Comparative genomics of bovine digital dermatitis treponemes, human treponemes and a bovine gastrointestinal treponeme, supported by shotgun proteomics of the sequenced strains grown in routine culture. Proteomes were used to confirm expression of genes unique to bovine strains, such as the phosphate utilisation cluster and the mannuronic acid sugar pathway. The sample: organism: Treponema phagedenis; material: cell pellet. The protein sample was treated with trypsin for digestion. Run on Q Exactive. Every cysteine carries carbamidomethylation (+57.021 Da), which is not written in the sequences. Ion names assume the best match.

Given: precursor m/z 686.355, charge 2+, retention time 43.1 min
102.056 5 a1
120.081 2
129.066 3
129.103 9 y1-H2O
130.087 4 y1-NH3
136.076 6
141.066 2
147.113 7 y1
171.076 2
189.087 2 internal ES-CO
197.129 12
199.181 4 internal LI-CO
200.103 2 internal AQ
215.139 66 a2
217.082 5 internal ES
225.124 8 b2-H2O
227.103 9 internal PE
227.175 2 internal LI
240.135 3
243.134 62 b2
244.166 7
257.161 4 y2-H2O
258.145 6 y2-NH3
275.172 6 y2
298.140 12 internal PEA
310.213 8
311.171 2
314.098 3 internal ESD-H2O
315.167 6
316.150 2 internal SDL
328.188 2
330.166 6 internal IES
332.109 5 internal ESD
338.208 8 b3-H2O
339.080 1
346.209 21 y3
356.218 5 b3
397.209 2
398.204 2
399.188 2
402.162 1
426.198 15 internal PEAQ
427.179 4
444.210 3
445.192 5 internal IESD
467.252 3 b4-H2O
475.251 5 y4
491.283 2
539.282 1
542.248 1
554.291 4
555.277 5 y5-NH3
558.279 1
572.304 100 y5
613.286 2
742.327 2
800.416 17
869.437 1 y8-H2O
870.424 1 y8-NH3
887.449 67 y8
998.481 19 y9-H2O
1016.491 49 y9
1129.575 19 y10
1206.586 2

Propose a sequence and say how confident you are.
* ELIESDLPEAQK (confidence 99%)

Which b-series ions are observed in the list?
b2 and b3.

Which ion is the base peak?
Assignment for m/z 572.304: y5, i.e. the last 5 residues (PEAQK), charge 1+.